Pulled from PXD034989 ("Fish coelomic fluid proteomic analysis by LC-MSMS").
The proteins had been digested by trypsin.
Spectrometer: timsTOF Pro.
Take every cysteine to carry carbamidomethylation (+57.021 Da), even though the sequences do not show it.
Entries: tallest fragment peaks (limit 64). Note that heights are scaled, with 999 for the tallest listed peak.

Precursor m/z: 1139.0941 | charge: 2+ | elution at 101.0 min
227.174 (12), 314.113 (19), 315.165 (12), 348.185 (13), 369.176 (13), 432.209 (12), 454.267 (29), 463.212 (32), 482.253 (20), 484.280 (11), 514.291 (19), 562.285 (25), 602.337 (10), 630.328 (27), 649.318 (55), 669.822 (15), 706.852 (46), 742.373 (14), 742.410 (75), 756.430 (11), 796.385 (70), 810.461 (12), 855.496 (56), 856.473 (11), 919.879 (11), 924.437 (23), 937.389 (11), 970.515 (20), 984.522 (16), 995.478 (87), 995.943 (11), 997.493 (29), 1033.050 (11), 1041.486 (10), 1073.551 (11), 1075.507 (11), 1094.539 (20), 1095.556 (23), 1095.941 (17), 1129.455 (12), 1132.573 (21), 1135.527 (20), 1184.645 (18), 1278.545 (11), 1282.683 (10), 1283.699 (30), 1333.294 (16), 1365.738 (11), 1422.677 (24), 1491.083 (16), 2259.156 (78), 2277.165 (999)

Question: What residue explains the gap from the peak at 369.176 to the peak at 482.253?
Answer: A gap of 113.077 fits leucine or isoleucine (L/I), residue mass 113.084.

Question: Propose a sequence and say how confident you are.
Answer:
- DPVGLFLLDNVVAQFSVDGSGK	secure

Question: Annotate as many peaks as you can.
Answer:
  348.185 y4
  463.212 y5
  562.285 y6
  649.318 y7
  796.385 y8
  924.437 y9
  995.478 y10
  1094.539 y11
  1422.677 y14
  1033.050 y20^2
  369.176 b4
  482.253 b5
  742.410 b7
  855.496 b8
  970.515 b9
  1282.683 b12
  454.267 a5
  2277.165 prec

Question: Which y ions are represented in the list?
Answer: y4, y5, y6, y7, y8, y9, y10, y11, y14 and y20.

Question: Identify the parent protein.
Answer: Retinol-binding protein 4-B (rbp4b, P24775, Oncorhynchus mykiss), residues 30 to 51 (other genes whose proteins hold it: 5).

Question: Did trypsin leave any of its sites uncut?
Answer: None.